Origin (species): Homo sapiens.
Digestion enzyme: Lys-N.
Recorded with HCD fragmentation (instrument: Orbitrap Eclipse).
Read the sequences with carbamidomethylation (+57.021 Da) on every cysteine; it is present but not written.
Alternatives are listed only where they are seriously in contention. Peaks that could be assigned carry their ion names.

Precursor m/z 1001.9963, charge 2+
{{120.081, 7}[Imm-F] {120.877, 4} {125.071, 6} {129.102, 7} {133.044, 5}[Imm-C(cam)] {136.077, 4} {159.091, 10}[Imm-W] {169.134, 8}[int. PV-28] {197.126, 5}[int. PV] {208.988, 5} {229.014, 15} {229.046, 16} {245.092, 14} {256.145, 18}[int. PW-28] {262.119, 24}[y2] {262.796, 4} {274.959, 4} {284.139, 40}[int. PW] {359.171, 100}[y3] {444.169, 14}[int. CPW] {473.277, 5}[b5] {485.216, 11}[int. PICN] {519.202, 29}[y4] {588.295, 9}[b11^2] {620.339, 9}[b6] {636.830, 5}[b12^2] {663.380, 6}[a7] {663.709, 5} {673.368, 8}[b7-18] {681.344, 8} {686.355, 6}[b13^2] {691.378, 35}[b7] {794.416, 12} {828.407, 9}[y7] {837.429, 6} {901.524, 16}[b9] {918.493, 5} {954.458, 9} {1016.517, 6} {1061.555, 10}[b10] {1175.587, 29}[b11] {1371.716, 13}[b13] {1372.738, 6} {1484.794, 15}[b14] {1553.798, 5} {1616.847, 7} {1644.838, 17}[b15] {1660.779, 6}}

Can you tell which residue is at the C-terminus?
The residue is glycine (G).

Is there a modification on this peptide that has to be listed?
No, none.

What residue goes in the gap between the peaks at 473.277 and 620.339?
The interval measures 147.062 and matches phenylalanine (F), residue mass 147.068.

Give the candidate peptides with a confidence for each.
KSVSAFAPICNPVLCPWG (confident, 99%)

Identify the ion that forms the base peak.
The ion y3 accounts for m/z 359.171: the last 3 residues (PWG), charge 1+.